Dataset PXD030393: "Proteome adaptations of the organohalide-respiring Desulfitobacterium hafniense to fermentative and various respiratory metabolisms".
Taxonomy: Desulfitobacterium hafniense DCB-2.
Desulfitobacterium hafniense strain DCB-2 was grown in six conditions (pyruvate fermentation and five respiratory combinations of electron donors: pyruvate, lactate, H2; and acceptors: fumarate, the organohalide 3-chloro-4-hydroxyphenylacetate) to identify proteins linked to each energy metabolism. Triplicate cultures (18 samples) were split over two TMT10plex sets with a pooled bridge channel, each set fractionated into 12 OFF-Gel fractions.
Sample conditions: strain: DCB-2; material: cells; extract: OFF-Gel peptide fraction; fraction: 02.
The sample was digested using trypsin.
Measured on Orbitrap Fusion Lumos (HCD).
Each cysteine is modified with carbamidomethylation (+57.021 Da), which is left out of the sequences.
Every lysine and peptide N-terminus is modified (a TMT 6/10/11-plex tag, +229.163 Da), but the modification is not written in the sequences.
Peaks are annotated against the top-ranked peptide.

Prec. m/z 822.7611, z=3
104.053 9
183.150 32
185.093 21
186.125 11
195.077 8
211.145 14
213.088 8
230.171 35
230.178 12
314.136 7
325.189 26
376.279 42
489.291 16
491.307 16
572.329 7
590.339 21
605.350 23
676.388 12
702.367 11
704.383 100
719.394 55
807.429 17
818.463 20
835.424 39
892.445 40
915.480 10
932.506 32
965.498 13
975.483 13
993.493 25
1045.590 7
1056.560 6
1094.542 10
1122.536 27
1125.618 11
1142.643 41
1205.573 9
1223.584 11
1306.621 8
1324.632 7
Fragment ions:
104.053  immonium M
183.150  int. PI-CO
211.145  int. PI
230.171  intact tag
325.189  int. PIN
376.279  y1
489.291  b3
491.307  y2
572.329  b4-H2O
590.339  b4
605.350  y3
676.388  a5
702.367  y4-NH3
704.383  b5
719.394  y4
807.429  y13-H2O++
818.463  y5
835.424  b6
892.445  b7
915.480  y6-NH3
932.506  y6
965.498  a8
975.483  b8-H2O
993.493  b8
1045.590  y7
1094.542  a9
1122.536  b9
1125.618  y8-NH3
1142.643  y8
1205.573  b10-H2O
1223.584  b10
1306.621  b11-H2O
1324.632  b11
Suggested sequence: TGTTNMGTETTPINVNNDK [0.99]
Mods: only the fixed ones; Mass error: +5.7 ppm; Explained intensity: 91%; Bonds covered: 16 of 18; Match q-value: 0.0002; Source protein: Putative cell wall binding repeat 2-containing protein (Dhaf_4483, B8FWI6); Residues: 819-837; Neutral mass: 2465.261 Da